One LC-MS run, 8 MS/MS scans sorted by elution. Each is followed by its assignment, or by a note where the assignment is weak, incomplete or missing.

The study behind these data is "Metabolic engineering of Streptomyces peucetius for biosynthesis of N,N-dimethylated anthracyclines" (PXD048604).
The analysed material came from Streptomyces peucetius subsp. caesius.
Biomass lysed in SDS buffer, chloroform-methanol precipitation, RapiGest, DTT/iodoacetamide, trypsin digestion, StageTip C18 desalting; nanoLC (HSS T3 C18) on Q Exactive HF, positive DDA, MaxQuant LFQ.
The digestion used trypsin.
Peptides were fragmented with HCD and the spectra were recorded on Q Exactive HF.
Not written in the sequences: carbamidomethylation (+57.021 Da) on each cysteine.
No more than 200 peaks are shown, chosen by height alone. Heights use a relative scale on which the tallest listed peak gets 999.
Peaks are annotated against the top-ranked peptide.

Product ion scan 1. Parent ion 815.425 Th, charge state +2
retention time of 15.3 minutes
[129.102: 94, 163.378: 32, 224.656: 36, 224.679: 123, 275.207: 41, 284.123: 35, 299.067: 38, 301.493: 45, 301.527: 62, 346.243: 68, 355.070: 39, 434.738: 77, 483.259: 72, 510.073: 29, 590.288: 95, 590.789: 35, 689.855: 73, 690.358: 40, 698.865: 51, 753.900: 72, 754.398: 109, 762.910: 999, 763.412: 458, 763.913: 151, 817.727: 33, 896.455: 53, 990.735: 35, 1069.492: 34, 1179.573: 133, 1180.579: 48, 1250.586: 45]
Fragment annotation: none
Interpretation: no reliable match

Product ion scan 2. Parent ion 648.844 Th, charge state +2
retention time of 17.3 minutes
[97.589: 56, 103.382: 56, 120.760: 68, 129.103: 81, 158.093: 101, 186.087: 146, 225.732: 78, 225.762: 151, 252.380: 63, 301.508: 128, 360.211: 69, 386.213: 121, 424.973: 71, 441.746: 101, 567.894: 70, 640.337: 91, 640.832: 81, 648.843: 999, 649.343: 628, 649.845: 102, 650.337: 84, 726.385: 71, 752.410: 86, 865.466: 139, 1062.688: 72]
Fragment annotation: none
Interpretation: unknown

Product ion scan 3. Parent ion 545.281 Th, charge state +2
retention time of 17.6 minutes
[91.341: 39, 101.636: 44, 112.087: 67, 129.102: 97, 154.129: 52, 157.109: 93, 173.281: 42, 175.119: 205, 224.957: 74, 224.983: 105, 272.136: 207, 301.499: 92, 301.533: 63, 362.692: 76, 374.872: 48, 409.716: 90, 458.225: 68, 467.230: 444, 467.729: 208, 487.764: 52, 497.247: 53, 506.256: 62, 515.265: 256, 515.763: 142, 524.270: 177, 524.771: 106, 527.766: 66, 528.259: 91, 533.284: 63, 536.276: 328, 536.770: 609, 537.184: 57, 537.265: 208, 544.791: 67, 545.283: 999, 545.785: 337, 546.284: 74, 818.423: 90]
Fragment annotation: none
Interpretation: no confident match

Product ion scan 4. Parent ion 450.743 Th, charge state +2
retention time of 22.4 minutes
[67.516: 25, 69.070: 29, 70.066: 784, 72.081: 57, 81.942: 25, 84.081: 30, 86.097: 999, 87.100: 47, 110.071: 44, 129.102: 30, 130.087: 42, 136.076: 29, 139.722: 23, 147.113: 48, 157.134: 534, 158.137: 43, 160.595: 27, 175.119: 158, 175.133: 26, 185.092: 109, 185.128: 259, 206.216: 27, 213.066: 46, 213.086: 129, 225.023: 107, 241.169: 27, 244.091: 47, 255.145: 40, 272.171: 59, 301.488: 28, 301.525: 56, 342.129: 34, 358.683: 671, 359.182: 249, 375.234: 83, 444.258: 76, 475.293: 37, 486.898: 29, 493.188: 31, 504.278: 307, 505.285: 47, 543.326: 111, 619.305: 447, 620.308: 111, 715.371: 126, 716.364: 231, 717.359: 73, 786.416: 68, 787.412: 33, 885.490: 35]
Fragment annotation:
70.066 immonium P
72.081 immonium V
86.097 immonium L/I
87.100 immonium L/I iso1
157.134 a2
158.137 a2 iso1
175.119 y1
185.092 int(PD-CO)
185.128 b2
213.086 int(PD)
342.129 int(PDE)
358.683 y6^2+
359.182 y6^2+ iso1
375.234 y3
504.278 y4
505.285 y4 iso1
619.305 y5
620.308 y5 iso1
716.364 y6
Interpretation: LAPDETVR
Confidence: 75%
Next best: anything else - 25%
Likely co-fragmented peptide: IAGDVATPR/2 at m/z 450.25, with y2 272.171, y4 444.258, y5 543.326, y7 715.371, y8 786.416

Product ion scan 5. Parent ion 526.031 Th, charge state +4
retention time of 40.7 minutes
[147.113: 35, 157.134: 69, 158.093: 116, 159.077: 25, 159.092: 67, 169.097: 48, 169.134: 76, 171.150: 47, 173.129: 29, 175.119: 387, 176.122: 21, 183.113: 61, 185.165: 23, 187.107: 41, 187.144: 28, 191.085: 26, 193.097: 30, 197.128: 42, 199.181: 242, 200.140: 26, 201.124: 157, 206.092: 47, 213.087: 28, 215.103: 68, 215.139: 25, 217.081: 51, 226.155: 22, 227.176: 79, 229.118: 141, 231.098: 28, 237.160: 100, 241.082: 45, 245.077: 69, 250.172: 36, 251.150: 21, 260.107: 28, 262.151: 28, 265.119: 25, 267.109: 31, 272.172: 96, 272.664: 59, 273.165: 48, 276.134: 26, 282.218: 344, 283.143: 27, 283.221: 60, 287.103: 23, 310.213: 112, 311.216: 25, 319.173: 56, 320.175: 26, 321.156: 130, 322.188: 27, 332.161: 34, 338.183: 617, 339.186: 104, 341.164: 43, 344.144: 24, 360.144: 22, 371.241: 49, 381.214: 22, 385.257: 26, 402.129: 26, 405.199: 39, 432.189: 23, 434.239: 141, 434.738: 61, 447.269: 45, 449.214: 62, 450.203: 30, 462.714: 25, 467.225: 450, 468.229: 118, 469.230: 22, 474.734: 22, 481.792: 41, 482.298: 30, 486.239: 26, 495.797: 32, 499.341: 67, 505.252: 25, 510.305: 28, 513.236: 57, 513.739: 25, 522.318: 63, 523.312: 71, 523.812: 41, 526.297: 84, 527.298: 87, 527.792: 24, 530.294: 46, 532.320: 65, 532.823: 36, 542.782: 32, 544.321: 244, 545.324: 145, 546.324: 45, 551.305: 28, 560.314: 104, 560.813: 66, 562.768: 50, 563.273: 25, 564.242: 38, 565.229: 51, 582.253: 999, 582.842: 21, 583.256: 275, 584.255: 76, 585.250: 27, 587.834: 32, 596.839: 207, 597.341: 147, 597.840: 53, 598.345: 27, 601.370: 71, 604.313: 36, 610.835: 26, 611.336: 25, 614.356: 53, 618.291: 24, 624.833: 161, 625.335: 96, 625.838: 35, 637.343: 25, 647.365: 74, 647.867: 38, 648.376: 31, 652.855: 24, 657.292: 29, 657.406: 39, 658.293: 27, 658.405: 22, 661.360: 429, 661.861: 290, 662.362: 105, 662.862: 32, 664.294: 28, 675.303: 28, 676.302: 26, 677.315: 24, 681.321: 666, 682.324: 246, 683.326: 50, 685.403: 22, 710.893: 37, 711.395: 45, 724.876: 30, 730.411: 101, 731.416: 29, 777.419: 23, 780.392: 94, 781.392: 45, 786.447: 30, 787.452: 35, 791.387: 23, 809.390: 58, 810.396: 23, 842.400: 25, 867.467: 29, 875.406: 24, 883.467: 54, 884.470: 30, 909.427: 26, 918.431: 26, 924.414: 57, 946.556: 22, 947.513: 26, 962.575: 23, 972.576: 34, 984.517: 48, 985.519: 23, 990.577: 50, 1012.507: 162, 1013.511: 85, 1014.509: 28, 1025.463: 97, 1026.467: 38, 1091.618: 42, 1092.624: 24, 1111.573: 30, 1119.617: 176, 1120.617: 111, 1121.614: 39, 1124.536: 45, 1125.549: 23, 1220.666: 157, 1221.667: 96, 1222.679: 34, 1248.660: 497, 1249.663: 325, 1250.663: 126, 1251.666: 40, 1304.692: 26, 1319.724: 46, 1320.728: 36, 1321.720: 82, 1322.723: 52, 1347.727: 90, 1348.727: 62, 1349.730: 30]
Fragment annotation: none
Interpretation: no reliable match

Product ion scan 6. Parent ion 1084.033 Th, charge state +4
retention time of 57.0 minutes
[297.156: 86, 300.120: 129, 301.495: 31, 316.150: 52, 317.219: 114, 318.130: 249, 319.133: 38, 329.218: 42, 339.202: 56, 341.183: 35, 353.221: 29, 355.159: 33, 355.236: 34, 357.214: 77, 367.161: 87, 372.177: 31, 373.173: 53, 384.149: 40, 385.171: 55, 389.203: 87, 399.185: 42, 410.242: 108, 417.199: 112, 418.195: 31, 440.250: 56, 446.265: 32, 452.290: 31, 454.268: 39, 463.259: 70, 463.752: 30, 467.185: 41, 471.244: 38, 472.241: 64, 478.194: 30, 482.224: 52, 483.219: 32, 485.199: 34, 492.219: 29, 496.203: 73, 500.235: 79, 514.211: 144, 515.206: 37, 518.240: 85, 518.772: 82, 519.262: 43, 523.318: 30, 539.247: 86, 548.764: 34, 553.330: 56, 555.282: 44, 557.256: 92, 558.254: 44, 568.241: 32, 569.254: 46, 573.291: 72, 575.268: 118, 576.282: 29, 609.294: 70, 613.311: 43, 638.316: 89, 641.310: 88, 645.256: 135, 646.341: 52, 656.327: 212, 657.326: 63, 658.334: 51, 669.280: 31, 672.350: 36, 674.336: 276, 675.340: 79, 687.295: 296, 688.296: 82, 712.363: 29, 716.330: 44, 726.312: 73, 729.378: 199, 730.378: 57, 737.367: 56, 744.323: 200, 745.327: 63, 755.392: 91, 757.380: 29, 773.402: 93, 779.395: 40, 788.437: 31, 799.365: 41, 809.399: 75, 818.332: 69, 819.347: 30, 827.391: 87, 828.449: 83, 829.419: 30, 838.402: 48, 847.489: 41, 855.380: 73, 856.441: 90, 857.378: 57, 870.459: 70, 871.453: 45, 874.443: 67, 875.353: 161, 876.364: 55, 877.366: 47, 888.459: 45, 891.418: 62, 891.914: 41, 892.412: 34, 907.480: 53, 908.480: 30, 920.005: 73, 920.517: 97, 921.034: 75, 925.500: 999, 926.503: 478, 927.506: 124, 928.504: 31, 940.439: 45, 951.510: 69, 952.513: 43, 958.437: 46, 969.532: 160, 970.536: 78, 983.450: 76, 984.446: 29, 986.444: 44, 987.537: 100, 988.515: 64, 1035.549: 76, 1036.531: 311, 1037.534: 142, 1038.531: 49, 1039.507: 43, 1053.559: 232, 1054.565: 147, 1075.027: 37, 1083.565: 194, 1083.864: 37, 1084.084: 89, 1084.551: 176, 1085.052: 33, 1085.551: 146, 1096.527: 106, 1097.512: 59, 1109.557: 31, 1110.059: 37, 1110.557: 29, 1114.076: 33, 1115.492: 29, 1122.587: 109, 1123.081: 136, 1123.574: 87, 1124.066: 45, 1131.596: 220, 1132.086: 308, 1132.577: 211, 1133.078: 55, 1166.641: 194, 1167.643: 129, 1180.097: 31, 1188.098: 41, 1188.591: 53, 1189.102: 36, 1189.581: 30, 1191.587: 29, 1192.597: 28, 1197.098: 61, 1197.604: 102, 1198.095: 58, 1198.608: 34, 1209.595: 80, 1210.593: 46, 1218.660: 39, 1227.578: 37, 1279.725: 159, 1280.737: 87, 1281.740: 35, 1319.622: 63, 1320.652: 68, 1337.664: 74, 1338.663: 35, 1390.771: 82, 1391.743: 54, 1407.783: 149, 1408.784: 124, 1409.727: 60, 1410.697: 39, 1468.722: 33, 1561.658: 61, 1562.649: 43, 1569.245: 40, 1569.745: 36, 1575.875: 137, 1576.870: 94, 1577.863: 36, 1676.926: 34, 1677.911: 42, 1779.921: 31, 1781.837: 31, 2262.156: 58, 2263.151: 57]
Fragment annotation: none
Interpretation: none found

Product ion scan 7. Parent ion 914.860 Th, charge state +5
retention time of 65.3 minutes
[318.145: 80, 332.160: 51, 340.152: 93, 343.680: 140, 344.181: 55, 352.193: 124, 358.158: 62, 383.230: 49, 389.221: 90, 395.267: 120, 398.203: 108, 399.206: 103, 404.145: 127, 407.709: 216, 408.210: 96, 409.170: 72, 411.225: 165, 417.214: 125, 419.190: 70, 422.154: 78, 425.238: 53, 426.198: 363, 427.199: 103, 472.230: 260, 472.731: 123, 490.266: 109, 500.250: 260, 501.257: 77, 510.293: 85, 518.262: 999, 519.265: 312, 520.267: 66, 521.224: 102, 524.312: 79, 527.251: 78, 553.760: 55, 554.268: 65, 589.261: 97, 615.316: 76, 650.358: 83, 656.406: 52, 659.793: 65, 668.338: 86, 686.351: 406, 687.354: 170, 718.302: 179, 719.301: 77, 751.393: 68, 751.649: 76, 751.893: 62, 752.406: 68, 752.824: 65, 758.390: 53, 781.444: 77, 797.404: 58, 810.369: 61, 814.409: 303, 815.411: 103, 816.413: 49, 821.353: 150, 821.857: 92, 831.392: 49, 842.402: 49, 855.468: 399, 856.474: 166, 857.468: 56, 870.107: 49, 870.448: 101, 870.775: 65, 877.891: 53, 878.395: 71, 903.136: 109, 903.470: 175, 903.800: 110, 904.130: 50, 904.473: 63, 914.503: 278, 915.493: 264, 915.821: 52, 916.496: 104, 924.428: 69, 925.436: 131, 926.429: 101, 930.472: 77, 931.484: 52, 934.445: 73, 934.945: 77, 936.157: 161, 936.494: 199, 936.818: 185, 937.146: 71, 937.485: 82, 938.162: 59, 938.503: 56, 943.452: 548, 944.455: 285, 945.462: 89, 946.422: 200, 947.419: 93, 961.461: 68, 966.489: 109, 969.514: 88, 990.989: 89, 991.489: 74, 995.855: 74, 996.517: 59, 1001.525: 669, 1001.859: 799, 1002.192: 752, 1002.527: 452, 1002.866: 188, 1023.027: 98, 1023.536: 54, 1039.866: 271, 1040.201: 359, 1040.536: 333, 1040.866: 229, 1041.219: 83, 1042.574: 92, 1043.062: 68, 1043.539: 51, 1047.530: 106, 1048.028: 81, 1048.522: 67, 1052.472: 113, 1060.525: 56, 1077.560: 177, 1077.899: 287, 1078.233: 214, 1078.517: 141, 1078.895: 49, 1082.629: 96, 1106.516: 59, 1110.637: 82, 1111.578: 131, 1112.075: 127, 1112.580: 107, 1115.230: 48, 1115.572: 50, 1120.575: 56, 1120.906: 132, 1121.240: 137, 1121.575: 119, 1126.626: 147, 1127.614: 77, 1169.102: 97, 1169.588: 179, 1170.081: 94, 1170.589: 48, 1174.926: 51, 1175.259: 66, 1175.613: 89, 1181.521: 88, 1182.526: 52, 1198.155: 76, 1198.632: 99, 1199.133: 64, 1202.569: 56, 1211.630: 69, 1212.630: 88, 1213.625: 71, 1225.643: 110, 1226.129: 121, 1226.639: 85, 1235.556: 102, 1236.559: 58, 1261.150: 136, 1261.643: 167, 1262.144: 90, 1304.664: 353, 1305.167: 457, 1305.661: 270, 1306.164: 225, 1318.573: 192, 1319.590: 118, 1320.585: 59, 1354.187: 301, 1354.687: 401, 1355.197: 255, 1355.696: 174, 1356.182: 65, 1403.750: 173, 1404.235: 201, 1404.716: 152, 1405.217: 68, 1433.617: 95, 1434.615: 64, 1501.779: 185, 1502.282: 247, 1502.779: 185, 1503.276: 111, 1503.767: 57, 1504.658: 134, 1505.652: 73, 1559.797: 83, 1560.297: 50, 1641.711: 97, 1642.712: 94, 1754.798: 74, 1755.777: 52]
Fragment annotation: none
Interpretation: no peptide assigned

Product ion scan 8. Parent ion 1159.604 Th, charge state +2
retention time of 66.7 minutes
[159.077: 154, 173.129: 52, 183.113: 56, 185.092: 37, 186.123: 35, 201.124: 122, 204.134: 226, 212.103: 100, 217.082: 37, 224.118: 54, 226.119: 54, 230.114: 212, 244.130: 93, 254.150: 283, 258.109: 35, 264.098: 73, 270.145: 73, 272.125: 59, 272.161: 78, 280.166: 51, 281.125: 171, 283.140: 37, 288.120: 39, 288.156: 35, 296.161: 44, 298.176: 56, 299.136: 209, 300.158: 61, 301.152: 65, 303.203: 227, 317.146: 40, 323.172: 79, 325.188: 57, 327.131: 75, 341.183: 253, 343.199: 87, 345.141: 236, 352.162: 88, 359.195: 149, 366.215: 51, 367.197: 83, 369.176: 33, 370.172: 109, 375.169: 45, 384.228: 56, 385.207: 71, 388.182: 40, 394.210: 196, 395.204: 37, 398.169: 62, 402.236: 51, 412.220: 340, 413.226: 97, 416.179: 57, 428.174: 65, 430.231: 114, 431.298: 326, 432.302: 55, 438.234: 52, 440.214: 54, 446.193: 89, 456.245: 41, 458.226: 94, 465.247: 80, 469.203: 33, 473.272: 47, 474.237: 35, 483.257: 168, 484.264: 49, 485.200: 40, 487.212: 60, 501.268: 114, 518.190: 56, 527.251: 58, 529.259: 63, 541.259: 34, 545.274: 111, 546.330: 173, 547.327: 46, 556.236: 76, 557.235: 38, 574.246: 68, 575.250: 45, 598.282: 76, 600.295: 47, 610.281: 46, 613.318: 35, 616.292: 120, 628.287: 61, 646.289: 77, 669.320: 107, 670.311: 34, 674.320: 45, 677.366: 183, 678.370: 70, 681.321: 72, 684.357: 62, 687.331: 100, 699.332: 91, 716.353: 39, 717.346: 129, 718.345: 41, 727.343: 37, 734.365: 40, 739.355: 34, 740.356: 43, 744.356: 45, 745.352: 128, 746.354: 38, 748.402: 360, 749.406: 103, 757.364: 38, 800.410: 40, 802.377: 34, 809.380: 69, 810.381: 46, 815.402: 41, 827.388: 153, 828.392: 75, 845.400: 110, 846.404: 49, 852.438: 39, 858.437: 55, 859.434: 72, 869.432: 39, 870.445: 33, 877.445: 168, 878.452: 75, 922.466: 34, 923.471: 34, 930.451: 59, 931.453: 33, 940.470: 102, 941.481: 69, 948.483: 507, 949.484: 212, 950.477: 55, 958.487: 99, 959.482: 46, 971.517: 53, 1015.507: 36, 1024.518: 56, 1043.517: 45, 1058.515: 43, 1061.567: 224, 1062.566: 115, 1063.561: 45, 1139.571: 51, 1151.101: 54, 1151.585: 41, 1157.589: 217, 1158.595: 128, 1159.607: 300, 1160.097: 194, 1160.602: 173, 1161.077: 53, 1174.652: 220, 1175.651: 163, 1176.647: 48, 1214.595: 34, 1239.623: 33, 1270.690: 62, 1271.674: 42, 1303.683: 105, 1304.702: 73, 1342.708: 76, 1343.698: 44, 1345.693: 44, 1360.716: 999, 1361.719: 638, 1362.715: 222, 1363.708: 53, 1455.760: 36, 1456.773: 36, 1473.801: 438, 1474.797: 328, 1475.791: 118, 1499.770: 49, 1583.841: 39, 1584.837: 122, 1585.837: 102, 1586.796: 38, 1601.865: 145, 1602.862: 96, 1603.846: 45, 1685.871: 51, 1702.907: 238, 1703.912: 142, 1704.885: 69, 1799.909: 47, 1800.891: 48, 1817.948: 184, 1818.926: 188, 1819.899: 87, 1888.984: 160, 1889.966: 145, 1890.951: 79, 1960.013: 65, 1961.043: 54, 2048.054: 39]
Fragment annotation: none
Interpretation: not identified